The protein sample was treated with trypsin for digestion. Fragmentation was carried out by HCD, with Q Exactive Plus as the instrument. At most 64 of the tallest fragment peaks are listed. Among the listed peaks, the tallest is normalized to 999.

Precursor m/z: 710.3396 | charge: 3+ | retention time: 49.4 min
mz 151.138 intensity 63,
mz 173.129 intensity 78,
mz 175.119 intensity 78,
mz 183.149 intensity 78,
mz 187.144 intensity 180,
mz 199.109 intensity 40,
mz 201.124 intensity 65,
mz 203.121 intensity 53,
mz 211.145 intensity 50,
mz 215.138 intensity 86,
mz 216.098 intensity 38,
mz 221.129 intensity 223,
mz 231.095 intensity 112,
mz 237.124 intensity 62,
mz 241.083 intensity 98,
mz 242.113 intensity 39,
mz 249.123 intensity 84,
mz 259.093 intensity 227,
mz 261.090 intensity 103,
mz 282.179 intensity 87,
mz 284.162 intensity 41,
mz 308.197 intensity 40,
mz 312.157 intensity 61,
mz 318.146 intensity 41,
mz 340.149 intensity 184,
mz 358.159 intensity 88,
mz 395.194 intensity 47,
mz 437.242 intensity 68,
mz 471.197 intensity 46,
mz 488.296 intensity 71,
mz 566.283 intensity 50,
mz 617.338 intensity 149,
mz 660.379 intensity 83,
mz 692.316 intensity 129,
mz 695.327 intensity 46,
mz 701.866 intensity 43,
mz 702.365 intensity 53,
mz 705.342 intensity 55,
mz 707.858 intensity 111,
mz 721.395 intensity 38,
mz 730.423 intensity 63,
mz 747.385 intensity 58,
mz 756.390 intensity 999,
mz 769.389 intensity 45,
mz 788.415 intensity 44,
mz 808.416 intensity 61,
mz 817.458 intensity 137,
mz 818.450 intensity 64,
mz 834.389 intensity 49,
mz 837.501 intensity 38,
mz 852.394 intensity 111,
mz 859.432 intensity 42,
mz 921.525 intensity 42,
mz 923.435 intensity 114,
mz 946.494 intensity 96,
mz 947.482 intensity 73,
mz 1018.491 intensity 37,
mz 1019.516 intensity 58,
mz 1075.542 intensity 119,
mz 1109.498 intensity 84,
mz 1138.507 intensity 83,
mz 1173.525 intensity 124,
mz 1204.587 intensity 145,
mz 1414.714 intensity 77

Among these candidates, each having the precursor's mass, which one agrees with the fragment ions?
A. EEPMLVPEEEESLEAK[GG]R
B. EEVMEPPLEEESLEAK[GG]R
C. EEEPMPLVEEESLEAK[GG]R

B fits best. Tally of matched b and y ions: 9 for A, 13 for B and 9 for C.

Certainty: 99%
Peaks accounted for: internal SL-CO = 173.13, y1 = 175.12, internal PL-CO = 183.15, internal SL = 201.12, internal PL = 211.15, a2 = 231.10, b2-H2O = 241.08, b2 = 259.09, internal ME = 261.09, internal PPL = 308.20, b3-H2O = 340.15, b3 = 358.16, internal EPPL = 437.24, b4-H2O = 471.20, y3 = 488.30, internal PPLEE = 566.28, y4 = 617.34, internal PPLEEE = 695.33, y11²⁺ = 707.86, y5 = 730.42, y12-H2O²⁺ = 747.39, y12²⁺ = 756.39, y6 = 817.46, y7 = 946.49, y8 = 1075.54, y9 = 1204.59, y11 = 1414.71